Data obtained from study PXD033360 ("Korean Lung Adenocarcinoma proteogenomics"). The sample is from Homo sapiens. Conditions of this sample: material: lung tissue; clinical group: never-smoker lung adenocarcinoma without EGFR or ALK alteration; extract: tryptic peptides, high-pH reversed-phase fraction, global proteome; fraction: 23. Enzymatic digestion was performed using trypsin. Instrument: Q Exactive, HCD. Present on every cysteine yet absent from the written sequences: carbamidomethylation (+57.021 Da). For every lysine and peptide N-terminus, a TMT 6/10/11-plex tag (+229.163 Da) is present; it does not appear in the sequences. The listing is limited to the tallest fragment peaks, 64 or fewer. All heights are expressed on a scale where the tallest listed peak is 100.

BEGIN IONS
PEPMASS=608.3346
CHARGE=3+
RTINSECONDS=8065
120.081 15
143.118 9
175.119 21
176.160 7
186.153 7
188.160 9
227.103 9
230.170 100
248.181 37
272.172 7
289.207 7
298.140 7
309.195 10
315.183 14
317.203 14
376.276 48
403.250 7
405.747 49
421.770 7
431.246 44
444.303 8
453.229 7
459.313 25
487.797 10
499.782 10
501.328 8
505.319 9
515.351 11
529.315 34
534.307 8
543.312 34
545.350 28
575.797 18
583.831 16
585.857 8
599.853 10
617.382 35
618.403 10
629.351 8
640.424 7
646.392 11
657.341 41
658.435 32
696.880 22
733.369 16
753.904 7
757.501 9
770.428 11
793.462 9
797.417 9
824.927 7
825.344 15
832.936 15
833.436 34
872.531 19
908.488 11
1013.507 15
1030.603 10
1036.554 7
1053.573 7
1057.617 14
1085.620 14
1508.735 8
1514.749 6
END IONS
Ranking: {"SNPEIQDFMRK": 0.99}
Formula: C74[13C]8H133N19[15N]2O23S
Precursor mass error: +0.4 ppm
Share of listed intensity explained: 43%
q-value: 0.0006
Protein match: Beta-hexosaminidase subunit alpha (HEXA, P06865)
Position in protein: 331-341
Observed mass: 1821.982 Da
Residues whose order the peaks leave open: P3-E4, Q6-D7, F8-R10
Fragment assignments: 120.08 immonium F; 230.17 cleaved tag; 289.21 a1; 317.20 b1; 376.28 y1; 403.25 a2; 405.75 y4++; 431.25 b2; 515.35 y2-NH3; 583.83 y7++; 629.35 a4; 646.39 y3-NH3; 657.34 b4; 696.88 y9++; 753.90 y10++; 770.43 b5; 793.46 y4-NH3; 908.49 y5-NH3; 1013.51 b7; 1036.55 y6-NH3; 1053.57 y6